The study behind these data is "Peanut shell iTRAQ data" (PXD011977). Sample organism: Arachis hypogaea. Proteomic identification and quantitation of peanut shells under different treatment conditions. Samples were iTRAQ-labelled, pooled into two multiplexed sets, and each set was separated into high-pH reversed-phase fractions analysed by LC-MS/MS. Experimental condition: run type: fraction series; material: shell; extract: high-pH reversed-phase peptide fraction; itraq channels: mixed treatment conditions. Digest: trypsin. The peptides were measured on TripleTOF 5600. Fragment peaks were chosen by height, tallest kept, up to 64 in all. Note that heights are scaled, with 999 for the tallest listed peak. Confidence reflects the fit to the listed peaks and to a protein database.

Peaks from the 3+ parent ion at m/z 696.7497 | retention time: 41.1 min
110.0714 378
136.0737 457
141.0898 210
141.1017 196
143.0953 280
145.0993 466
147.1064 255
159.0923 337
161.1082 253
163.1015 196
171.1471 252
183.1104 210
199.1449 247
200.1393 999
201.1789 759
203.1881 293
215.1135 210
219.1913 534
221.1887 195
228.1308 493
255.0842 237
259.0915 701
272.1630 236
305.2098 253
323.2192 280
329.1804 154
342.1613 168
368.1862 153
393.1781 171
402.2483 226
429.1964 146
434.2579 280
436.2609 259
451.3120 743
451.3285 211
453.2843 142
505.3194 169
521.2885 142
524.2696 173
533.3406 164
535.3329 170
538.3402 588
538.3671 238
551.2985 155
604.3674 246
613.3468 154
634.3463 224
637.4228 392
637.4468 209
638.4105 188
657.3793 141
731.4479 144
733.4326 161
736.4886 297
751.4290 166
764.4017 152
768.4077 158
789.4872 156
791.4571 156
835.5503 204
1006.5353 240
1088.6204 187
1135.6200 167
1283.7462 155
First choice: NITGLNPETTLVVVVSK(itraq8)
Confidence: probable, 90%
Chemical formula: C86[13C]7H162N23[15N]O29
Calculated monoisotopic mass: 2087.2145 Da
Bonds covered: 7 of 16
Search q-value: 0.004
Peak identities: 451.3120 = y1 +K(itraq8) | 538.3402 = y2 +S | 637.4228 = y3 +V | 736.4886 = y4 +V | 835.5503 = y5 +V | 228.1308 = b2 +NI | 329.1804 = b3 +T | 368.1862 = b4-H2O | 200.1393 = a2 | 429.1964 = int(PETT) | 305.2098 = tag ion